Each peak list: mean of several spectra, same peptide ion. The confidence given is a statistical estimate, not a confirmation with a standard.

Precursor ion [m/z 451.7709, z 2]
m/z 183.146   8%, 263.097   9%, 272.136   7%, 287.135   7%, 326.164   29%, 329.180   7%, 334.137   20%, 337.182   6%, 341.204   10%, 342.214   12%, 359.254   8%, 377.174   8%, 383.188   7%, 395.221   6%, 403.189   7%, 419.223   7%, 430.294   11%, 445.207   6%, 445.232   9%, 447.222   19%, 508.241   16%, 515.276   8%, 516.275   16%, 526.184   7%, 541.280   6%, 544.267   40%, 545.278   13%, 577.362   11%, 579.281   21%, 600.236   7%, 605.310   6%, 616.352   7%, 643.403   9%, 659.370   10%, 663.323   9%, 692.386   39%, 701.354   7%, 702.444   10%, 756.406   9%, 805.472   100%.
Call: PLDFAVLK
ID confidence: firm
Also possible: none found
PTMs: none
Elemental formula: C44H71N9O11
Cleavages seen: 6 of 7
Order not fixed by the main ion series: V6-L7
What each peak is: 183.146 a2 | 263.097 DF internal | 326.164 b3 | 334.137 DFA internal | 359.254 y3 | 430.294 y4 | 447.222 LDFA internal | 516.275 a5 | 544.267 b5 | 545.278 b5 isotope | 577.362 y5 | 692.386 y6 | 756.406 b7 | 805.472 y7

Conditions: Biological source: Zea mays. Fragmentation mode: CID.